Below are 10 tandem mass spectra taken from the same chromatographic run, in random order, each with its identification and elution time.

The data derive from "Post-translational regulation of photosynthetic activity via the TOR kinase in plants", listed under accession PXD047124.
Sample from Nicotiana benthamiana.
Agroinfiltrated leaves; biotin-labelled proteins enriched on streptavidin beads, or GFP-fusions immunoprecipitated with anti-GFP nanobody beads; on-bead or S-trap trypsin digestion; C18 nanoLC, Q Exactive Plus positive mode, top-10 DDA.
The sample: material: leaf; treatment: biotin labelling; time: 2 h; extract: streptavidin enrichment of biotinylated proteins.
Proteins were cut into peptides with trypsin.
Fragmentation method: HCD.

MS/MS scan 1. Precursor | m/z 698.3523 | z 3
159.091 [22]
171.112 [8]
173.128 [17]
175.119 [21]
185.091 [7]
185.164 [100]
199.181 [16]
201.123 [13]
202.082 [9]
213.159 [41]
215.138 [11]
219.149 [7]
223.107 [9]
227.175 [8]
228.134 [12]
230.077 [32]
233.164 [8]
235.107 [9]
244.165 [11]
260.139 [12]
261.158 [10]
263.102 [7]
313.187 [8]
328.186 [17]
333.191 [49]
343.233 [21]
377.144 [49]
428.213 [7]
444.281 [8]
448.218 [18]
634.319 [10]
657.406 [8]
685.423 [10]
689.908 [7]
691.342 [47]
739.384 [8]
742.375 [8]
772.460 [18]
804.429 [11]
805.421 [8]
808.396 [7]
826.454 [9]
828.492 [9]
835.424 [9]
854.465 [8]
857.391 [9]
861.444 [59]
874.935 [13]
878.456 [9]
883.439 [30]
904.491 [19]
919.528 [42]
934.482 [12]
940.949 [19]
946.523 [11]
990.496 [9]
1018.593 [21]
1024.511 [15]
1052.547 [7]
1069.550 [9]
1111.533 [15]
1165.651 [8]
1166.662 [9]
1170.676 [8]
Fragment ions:
  333.191 y2 +WK
  448.218 y3 +D
  634.319 y5 +SV
  691.342 y6 +G
  804.429 y7 +L
  861.444 y8 +G
  1024.511 y9 +Y
  1111.533 y10 +S
  883.439 y16^2
  940.949 y17^2 +D
  990.496 y18^2 +V
  213.159 b2 +IV
  328.186 b3 +D
  1069.550 b10
  874.935 y16-NH3^2
  185.164 a2
  171.112 internal GL
  185.091 internal PS
  202.082 internal NS
  228.134 internal LN
  313.187 internal PSK
  428.213 internal DPSK
  159.091 immonium W
Assignment: IVDPSKDLNSYGLGSVDWK, 0.90
Recorded at 39.1 min

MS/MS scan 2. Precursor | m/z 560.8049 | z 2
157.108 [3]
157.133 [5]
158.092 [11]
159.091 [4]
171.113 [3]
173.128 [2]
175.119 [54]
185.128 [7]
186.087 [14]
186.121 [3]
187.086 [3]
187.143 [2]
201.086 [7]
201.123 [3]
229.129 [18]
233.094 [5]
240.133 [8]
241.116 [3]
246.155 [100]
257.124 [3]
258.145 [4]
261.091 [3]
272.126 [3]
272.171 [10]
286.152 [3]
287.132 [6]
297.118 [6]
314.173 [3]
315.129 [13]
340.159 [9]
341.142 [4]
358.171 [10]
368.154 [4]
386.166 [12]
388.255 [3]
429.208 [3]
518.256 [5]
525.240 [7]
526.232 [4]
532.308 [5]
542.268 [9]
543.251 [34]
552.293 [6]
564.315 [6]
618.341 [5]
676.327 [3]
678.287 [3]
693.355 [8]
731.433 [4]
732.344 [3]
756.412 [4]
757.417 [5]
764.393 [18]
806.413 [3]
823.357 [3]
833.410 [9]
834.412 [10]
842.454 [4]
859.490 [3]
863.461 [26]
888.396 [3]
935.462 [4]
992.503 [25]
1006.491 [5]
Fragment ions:
  175.119 y1 +R
  564.315 y4 +FIE
  693.355 y5 +E
  764.393 y6 +A
  863.461 y7 +V
  992.503 y8 +E
  258.145 b2 +KE
  157.108 y1-H2O
  158.092 y1-NH3
  286.152 y2-H2O
  287.132 y2-NH3
  676.327 y5-NH3
  240.133 b2-H2O
  241.116 b2-NH3
  552.293 prec-NH3^2
Assignment: KEVAEFIER, 0.99
Recorded at 22.4 min

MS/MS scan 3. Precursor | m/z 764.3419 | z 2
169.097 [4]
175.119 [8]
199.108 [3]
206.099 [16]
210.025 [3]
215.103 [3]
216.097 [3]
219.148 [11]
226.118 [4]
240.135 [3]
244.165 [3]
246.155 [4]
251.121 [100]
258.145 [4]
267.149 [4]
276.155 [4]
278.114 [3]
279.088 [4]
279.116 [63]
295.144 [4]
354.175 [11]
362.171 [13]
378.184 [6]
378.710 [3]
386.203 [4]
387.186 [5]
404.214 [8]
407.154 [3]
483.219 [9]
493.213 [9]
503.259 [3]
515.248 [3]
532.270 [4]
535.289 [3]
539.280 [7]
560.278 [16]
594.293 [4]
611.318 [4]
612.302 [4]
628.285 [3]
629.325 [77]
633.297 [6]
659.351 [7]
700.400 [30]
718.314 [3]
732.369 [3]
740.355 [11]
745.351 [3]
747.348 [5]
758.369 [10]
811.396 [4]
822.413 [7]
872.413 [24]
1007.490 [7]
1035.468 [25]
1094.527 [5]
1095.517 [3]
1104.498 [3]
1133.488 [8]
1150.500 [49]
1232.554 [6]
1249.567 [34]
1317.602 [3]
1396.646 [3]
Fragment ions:
  276.155 y2 +EK
  404.214 y3 +Q
  532.270 y4 +Q
  629.325 y5 +P
  758.369 y6 +E
  872.413 y7 +N
  1035.468 y8 +Y
  1150.500 y9 +D
  1249.567 y10 +V
  1396.646 y11 +F
  279.116 b2 +MF
  378.184 b3 +V
  493.213 b4 +D
  258.145 y2-H2O
  386.203 y3-H2O
  387.186 y3-NH3
  515.248 y4-NH3
  611.318 y5-H2O
  612.302 y5-NH3
  740.355 y6-H2O
  1232.554 y10-NH3
  251.121 a2
  215.103 internal VD
  226.118 internal PQ
  278.114 internal YN
  354.175 internal PQQ
  362.171 internal FVD
  407.154 internal YNE
  483.219 internal EPQQ
Assignment: MFVDYNEPQQEK, 0.99
Recorded at 24.8 min

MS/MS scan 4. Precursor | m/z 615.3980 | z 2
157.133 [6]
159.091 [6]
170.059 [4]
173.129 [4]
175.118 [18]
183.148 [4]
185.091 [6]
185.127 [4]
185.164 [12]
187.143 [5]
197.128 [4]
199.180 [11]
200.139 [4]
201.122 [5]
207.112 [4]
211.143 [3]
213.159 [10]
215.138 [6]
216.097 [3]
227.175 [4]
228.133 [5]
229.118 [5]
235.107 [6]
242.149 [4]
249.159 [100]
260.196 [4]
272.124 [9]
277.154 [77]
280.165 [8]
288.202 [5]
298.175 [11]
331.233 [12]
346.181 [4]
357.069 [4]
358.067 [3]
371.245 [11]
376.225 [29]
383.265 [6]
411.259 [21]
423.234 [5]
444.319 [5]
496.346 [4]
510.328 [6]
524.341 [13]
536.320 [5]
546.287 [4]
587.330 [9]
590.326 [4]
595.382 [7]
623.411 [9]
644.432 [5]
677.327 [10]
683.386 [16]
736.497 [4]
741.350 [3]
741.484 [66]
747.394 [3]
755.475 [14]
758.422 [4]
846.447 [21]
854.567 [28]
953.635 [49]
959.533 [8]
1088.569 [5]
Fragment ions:
  331.233 y3 +IAK
  444.319 y4 +I
  644.432 y6 +SL
  741.484 y7 +P
  371.245 y7^2
  854.567 y8 +L
  953.635 y9 +V
  277.154 b2 +YI
  376.225 b3 +V
  200.139 y2-H2O
  201.122 y2-NH3
  249.159 a2
  157.133 internal IA-CO
  183.148 internal LP-CO
  185.091 internal PS
  185.127 internal IA
  185.164 internal IV-CO
  199.180 internal LI-CO
  211.143 internal LP
  213.159 internal IV
  227.175 internal LI
  280.165 internal LPS-H2O
  298.175 internal LPS
  411.259 internal LPSL
  524.341 internal PSLII
  595.382 internal PSLIIA
Assignment: YIVLPSLIIAK, 0.99
Recorded at 44.9 min

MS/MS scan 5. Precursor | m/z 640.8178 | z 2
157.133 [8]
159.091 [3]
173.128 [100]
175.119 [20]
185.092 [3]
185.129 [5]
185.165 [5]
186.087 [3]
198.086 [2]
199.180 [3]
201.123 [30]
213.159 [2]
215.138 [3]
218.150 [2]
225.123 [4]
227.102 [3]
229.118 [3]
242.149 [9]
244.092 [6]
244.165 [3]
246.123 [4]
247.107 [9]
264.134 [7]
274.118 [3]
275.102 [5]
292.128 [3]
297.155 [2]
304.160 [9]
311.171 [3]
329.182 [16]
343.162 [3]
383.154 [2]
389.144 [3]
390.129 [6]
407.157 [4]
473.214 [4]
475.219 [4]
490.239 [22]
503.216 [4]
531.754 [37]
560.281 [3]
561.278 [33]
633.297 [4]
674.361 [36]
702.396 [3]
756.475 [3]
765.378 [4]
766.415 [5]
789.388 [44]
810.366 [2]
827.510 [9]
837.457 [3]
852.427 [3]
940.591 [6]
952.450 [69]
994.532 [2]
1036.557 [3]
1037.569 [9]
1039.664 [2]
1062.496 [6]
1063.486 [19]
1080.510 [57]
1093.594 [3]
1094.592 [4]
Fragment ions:
  175.119 y1 +R
  304.160 y2 +E
  490.239 y3 +W
  561.278 y4 +A
  674.361 y5 +L
  789.388 y6 +D
  952.450 y7 +Y
  1080.510 y8 +Q
  201.123 b2 +SI
  329.182 b3 +Q
  473.214 y3-NH3
  1062.496 y8-H2O
  1063.486 y8-NH3
  531.754 y8-H2O^2
  311.171 b3-H2O
  475.219 b4-NH3
  173.128 a2
  157.133 internal LA-CO
  185.129 internal LA
  229.118 internal DL
  242.149 internal IQ
  264.134 internal QY-CO
  292.128 internal QY
  407.157 internal QYD
  159.091 immonium W
Assignment: SIQYDLAWER, 0.99
Recorded at 33.5 min

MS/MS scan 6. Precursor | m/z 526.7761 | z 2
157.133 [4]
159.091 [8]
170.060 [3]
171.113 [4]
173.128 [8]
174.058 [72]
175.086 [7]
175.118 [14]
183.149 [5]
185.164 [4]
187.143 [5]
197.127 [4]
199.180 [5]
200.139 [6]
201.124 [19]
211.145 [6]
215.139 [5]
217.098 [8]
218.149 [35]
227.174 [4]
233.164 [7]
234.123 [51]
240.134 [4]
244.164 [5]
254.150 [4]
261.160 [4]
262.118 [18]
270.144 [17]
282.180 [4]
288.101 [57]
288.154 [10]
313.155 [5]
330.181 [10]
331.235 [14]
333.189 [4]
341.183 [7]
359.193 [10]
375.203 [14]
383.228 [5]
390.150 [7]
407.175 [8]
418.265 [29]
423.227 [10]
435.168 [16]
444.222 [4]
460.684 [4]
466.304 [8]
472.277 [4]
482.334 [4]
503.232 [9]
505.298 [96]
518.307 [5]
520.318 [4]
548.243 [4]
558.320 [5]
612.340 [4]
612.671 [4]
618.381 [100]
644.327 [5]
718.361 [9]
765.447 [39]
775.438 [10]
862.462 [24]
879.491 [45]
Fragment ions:
  218.149 y2 +AK
  331.235 y3 +L
  418.265 y4 +S
  505.298 y5 +S
  618.381 y6 +L
  765.447 y7 +F
  383.228 y7^2
  879.491 y8 +N
  174.058 b1 +(+42.01)-M
  288.101 b2 +N
  435.168 b3 +F
  200.139 y2-H2O
  201.124 y2-NH3
  862.462 y8-NH3
  407.175 a3
  233.164 internal FL-CO
  234.123 internal NF-CO
  261.160 internal FL
  262.118 internal NF
  270.144 internal LSS-H2O
  288.154 internal LSS
  359.193 internal SSLA
  375.203 internal NFL
Assignment: (+42.01)-MNFLSSLAK, 0.99
Recorded at 52.3 min

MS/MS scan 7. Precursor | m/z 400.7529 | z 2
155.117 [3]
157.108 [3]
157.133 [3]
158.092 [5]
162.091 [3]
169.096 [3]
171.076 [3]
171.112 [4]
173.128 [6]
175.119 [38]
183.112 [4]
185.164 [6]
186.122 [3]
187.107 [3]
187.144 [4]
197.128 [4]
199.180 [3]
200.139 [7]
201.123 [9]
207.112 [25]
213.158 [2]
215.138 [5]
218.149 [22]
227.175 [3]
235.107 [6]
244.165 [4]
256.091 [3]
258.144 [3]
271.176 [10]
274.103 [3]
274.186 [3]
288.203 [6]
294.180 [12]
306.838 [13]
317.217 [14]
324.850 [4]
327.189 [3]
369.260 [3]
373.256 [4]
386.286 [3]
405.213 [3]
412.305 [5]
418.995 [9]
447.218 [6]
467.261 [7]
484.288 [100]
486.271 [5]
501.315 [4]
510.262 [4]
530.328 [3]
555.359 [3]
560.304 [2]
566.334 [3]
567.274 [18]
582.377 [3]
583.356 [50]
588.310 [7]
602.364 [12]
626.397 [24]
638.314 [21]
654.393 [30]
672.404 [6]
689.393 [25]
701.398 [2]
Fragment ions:
  218.149 y2 +AK
  317.217 y3 +V
  369.260 b3 +RVI
  484.288 b4 +D
  583.356 b5 +V
  654.393 b6 +A
  200.139 y2-H2O
  201.123 y2-NH3
  467.261 b4-NH3
  566.334 b5-NH3
  555.359 a5
  626.397 a6
  171.112 internal VA
  185.164 internal VI-CO
  213.158 internal VI
Assignment: RVIDVAK, 0.95
Recorded at 14.8 min

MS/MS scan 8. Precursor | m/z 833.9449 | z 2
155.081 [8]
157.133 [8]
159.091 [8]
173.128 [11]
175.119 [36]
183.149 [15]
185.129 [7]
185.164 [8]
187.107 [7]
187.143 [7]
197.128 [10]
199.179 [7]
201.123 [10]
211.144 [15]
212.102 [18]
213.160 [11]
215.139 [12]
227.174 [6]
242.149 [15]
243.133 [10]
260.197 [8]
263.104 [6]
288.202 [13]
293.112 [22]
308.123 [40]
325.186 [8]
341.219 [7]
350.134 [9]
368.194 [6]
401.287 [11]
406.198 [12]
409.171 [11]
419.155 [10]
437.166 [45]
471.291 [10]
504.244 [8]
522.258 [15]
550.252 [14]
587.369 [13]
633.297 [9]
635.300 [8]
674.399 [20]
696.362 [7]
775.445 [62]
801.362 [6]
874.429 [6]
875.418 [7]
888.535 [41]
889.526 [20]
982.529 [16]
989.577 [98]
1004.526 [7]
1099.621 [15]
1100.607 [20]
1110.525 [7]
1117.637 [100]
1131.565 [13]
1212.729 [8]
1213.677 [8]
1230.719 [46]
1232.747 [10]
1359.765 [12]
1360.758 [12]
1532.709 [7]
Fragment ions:
  175.119 y1 +R
  288.202 y2 +L
  401.287 y3 +L
  587.369 y4 +W
  674.399 y5 +S
  775.445 y6 +T
  888.535 y7 +L
  989.577 y8 +T
  1117.637 y9 +Q
  1230.719 y10 +L
  1359.765 y11 +E
  308.123 b3 +SGY
  437.166 b4 +E
  550.252 b5 +L
  1099.621 y9-H2O
  1100.607 y9-NH3
  419.155 b4-H2O
  874.429 b8-H2O
  875.418 b8-NH3
  409.171 a4
  522.258 a5
  187.143 internal TL-CO
  197.128 internal TL-H2O
  199.179 internal LL-CO
  215.139 internal TL
  227.174 internal LL
  242.149 internal LQ
  243.133 internal EL
  293.112 internal YE
  350.134 internal GYE
  406.198 internal YEL
  159.091 immonium W
  1360.758 y11 isotope
Assignment: SGYELQTLTSWLLR, 0.99
Recorded at 55.7 min

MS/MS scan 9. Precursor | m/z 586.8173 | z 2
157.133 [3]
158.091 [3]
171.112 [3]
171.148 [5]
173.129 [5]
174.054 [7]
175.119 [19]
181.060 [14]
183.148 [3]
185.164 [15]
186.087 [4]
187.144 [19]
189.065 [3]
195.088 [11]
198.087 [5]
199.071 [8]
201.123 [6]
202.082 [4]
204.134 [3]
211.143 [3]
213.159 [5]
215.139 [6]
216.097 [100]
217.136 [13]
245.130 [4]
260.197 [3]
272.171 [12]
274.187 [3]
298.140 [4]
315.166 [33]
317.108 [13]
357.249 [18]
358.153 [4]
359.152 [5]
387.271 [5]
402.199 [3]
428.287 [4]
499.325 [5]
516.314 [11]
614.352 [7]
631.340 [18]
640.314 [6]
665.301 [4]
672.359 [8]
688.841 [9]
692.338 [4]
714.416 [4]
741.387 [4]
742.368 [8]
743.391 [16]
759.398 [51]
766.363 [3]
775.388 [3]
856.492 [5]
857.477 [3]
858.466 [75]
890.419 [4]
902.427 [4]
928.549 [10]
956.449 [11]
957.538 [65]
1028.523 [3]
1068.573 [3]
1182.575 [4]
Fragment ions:
  175.119 y1 +R
  274.187 y2 +V
  387.271 y3 +L
  516.314 y4 +E
  631.340 y5 +D
  759.398 y6 +Q
  858.466 y7 +V
  957.538 y8 +V
  216.097 b2 +SQ
  315.166 b3 +V
  158.091 y1-NH3
  741.387 y6-H2O
  742.368 y6-NH3
  1068.573 y9-NH3
  198.087 b2-H2O
  199.071 b2-NH3
  298.140 b3-NH3
  185.164 internal LV-CO
  213.159 internal LV
Assignment: SQVVQDELVR, 0.99
Recorded at 21.9 min

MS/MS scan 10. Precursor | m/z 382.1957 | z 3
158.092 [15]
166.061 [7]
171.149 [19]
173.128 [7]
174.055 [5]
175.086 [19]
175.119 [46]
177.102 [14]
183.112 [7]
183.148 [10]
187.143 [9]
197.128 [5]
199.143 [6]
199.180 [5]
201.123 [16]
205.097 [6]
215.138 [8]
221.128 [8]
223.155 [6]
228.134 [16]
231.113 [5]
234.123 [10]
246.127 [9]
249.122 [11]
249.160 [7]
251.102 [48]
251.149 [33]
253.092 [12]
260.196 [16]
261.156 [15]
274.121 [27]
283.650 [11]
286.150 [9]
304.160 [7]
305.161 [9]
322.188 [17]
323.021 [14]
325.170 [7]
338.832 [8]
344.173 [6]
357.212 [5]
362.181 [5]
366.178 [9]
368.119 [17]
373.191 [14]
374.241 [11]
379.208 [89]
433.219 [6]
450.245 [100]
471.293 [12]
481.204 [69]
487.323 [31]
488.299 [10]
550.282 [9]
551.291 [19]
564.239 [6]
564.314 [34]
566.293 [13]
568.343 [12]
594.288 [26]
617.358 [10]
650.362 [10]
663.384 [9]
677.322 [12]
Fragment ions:
  175.119 y1 +R
  322.188 y2 +F
  379.208 y3 +G
  450.245 y4 +A
  551.291 y5 +T
  251.149 b2 +LH
  366.178 b3 +D
  481.204 b4 +D
  594.288 b5 +L
  158.092 y1-NH3
  305.161 y2-NH3
  362.181 y3-NH3
  433.219 y4-NH3
  677.322 b6-H2O
  223.155 a2
  566.293 a5
  177.102 internal GF-CO
  187.143 internal LT-CO
  197.128 internal LT-H2O
  205.097 internal GF
  215.138 internal LT
  253.092 internal HD
  368.119 internal HDD
Assignment: LHDDLTAGFR, 0.99
Recorded at 24.7 min